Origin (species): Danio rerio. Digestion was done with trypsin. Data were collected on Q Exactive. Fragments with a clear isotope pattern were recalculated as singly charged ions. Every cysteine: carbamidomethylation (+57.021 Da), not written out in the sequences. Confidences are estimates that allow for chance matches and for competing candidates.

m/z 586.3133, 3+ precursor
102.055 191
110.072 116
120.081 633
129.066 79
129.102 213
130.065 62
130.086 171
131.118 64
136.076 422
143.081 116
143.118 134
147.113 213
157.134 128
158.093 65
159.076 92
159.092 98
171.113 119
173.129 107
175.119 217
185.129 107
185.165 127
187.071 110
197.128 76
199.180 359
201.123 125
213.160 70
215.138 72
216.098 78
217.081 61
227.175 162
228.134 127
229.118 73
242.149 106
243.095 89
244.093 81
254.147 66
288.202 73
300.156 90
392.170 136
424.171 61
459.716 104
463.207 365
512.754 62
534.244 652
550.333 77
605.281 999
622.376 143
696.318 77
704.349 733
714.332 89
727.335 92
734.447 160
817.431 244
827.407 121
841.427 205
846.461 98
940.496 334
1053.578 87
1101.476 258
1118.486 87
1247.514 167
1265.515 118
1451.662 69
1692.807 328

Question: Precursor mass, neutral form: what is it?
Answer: It is 1755.918 Da, since (m/z − 1.00728) × 3 gives that value.

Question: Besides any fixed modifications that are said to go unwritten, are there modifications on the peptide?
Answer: The answer is no.

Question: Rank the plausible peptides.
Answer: LIEGLGEEVIVAAACGR
Chance of being right: 99%

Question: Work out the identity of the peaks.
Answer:
102.055 → immonium E
143.081 → AA internal
143.118 → GL-CO internal
158.093 → y1-NH3
159.076 → EG-CO internal
171.113 → GL internal
175.119 → y1
185.165 → VI-CO internal
187.071 → EG internal
199.180 → a2
201.123 → EV-CO internal
213.160 → VI internal
227.175 → b2
228.134 → GLG internal
229.118 → EV internal
242.149 → VAA internal
300.156 → IEG internal
392.170 → y3
463.207 → y4
534.244 → y5
605.281 → y6
704.349 → y7
817.431 → y8
841.427 → b8
940.496 → b9
1053.578 → b10